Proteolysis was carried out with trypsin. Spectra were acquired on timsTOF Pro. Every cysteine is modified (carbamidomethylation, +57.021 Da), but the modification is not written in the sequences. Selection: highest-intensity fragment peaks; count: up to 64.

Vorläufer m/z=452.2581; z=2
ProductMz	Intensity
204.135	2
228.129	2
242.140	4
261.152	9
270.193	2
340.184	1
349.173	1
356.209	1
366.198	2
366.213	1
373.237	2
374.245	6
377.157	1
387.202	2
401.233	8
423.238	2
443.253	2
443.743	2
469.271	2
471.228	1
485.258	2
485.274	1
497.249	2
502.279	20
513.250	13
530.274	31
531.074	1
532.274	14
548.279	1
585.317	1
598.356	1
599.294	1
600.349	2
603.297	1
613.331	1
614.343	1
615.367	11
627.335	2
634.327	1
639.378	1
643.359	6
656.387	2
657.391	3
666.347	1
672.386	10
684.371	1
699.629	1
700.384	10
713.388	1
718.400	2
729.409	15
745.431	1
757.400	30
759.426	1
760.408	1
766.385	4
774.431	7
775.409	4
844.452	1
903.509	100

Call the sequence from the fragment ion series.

Given a precursor m/z of 452.2581 and a charge of 2+, the neutral mass equals 902.502 Da.

The y series goes from the C-terminus, and its starting value is water plus a proton (19.018):
y2 204.135: +185.117 = a mass that would fit G + K
y3 261.152: +57.017 = G
y4 374.245: +113.093 = L/I
y6 634.327: +260.082 = a mass that would fit E + M
From the last y ion up to MH+: 269.18 = a mass that would fit L/I + R

b series from the N-terminal end, starting value H+ (1.007):
b2 270.193: +269.186 = a mass that would fit L/I + R
b3 401.233: +131.040 = M
b4 530.274: +129.041 = E
b5 643.359: +113.085 = L/I
b6 700.384: +57.025 = G
b7 757.400: +57.016 = G
Between the last b ion and the whole peptide (MH+ - H2O): 128.10 = K

That gives <269.186>MELGGK; these steps do not settle the rest. L = Leu or Ile.

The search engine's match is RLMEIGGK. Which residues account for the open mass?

The gap of 269.186 is RL, calculated 269.185.
Calculated mass 902.501 Da; observed 902.502 Da.

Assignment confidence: very strong
Peak identities: 204.14: y2; 261.15: y3; 270.19: b2; 373.24: a3; 374.25: y4; 401.23: b3; 443.25: precursor-H2O 2+; 443.74: precursor-NH3 2+; 485.27: y5-H2O; 502.28: a4; 513.25: b4-NH3; 530.27: b4; 615.37: a5; 634.33: y6; 643.36: b5; 672.39: a6; 700.38: b6; 729.41: y7-H2O; 757.40: b7; 903.51: precursor